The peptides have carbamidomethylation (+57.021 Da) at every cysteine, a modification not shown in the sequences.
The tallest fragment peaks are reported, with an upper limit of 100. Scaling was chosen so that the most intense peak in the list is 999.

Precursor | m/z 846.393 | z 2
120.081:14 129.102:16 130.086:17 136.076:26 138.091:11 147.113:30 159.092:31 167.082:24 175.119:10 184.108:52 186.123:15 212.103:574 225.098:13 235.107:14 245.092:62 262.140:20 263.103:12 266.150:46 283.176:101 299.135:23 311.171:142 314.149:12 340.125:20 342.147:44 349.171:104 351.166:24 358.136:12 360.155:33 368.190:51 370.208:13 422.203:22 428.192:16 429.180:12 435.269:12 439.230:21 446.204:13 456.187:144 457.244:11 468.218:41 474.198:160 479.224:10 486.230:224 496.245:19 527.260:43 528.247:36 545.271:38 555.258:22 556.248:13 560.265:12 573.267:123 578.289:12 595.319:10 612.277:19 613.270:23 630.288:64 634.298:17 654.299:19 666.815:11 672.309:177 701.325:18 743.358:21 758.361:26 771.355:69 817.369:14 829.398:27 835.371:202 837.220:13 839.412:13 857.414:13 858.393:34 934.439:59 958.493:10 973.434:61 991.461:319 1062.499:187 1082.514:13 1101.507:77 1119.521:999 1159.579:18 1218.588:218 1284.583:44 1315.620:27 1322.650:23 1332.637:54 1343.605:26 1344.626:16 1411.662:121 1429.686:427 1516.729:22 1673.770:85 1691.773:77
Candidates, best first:
1. [+27.9949]-FSPNVGAGVYWHSDK - 50%
2. FS[+27.9949]PNVGAGVYWHSDK - 35%
3. none of these - 15%
Matched peaks (best match): y1 +K (147.113); y2 +D (262.140); y3 +S (349.171); y4 +H (486.230); y5 +W (672.309); y6 +Y (835.371); y7 +V (934.439); y8 +G (991.461); y9 +A (1062.499); y10 +G (1119.521); y10++ (560.265); y11 +V (1218.588); y12 +N (1332.637); y12++ (666.815); y13 +P (1429.686); y14 +S (1516.729); b2 +[+27.9949]-FS (263.103); b3 +P (360.155); b4 +N (474.198); b5 +V (573.267); b6 +G (630.288); b7 +A (701.325); b9 +GV (857.414); b12 +YWH (1343.605); y1-H2O (129.102); y1-NH3 (130.086); y4-H2O (468.218); y5-H2O (654.299); y6-H2O (817.369); y10-H2O (1101.507); y13-H2O (1411.662); b2-H2O (245.092); b3-H2O (342.147); b4-H2O (456.187); b5-H2O (555.258); b6-H2O (612.277); b9-H2O (839.412); a2 (235.107); a4 (446.204); a5 (545.271); a12 (1315.620); prec (1691.773); int(PN-CO) (184.108); int(PN) (212.103); int(HS) (225.098); int(SPN) (299.135); int(PNV) (311.171); int(HSD) (340.125); int(PNVG) (368.190); int(PNVGA) (439.230); imm F (120.081); imm Y (136.076); imm W (159.092)

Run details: Sample origin: Flavobacterium johnsoniae. Conditions of this sample: strain: CJ1827 (streptomycin-resistant derivative of ATCC 17061); material: cell lysate; medium: Casitone Yeast Extract (CYE); extract: anti-GFP co-immunoprecipitation after DSSO cross-linking. The peptides result from digestion with trypsin. Recorded on Q Exactive Plus. Peaks come from MaxQuant's processed lists, in which most multiply charged fragments are given as 1+.